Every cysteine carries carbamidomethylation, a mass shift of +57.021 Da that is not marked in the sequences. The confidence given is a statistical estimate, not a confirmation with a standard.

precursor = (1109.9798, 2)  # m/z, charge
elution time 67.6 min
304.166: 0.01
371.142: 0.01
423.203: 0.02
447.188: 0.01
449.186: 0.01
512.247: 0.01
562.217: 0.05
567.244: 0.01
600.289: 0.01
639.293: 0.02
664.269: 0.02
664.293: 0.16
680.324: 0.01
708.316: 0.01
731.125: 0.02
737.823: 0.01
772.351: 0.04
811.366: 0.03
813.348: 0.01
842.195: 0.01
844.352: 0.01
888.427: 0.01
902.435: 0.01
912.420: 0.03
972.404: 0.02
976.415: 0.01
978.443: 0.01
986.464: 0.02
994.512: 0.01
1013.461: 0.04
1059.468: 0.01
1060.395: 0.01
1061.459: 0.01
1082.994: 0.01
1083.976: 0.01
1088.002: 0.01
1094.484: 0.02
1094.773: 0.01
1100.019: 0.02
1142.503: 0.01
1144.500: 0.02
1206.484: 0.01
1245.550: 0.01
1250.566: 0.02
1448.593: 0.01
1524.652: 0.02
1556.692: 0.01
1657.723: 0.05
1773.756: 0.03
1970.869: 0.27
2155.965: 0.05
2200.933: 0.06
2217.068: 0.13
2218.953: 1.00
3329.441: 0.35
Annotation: b4 447.19 | b5 562.22 | y5 567.24 | internal-PTDPLD 639.29 | y6 664.29 | b7 772.35 | y7 811.37 | y8 912.42 | y9 1013.46 | y19^2 1059.47 | b11-CH4SO 1142.50 | y10 1144.50 | b11 1206.48 | y11 1245.55 | y15 1657.72 | y18 1970.87 | prec 2218.95
Matches:
1. TM(ox)PTDPLDSTMTTFPGSM(ox)EK (prob. 0.99)
PTMs: oxidation on M2 and oxidation on M18; Chemical formula: C92H147N21O36S3; Theoretical neutral mass: 2217.9480 Da; Matched intensity: 63%; Bonds covered: 12 of 19; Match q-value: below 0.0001; Measured neutral mass: 2217.945 Da; Order not fixed by the main ion series: P3-T4, P6-L7, D8-S9, G16-K20

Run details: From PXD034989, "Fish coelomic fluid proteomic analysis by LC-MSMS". Proteolysis was carried out with trypsin. These spectra were measured on timsTOF Pro.